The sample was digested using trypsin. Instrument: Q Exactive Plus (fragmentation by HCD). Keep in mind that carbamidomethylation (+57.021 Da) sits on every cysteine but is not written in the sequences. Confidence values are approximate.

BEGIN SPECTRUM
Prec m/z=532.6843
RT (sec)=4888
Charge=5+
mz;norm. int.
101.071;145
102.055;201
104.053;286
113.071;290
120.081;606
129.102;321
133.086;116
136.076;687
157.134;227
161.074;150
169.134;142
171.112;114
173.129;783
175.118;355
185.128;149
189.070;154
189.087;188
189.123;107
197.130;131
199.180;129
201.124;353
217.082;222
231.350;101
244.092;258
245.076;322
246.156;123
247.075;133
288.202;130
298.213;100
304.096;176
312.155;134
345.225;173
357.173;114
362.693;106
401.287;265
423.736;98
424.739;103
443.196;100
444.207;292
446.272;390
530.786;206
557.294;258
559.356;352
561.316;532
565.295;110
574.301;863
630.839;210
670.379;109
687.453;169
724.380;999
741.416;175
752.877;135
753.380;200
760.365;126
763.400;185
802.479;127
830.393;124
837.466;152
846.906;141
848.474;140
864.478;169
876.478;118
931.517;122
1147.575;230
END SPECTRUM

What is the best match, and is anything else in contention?
  SLQDIIAILGMDELSEEDKLTVAR	0.99

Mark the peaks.
| m/z | ion |
|---|---|
| 175.118 | y1+ |
| 246.156 | y2+ |
| 345.225 | y3+ |
| 446.272 | y4+ |
| 559.356 | y5+ |
| 687.453 | y6+ |
| 802.479 | y7+ |
| 931.517 | y8+ |
| 530.786 | y9++ |
| 574.301 | y10++ |
| 630.839 | y11++ |
| 752.877 | y13++ |
| 846.906 | y15++ |
| 201.124 | b2+ |
| 444.207 | b4+ |
| 557.294 | b5+ |
| 670.379 | b6+ |
| 741.416 | b7+ |
| 565.295 | y10-H2O++ |
| 312.155 | b3-NH3+ |
| 724.380 | b7-NH3+ |
| 837.466 | b8-NH3+ |
| 173.129 | a2+ |
| 157.134 | internal IA-CO |
| 161.074 | internal GM-CO |
| 171.112 | internal LG |
| 185.128 | internal IA |
| 189.070 | internal GM |
| 189.087 | internal SE-CO |
| 217.082 | internal SE |
| 244.092 | internal QD |
| 245.076 | internal DE |
| 247.075 | internal MD |
| 298.213 | internal IIA |
| 304.096 | internal GMD |
| 101.071 | imm Q |
| 102.055 | imm E |
| 104.053 | imm M |
| 753.380 | y13++ isotope |

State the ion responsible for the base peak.
Assignment for m/z 724.380: b7-NH3+, i.e. the first 7 residues (SLQDIIA), charge 1+ after loss of ammonia.

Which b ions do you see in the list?
b2, b4, b5, b6 and b7.

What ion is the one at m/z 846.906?
Peak m/z 846.906 -> y15++: the last 15 residues (GMDELSEEDKLTVAR), charge 2+.

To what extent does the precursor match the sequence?
Expected m/z 532.6830; deviation +2.4 ppm.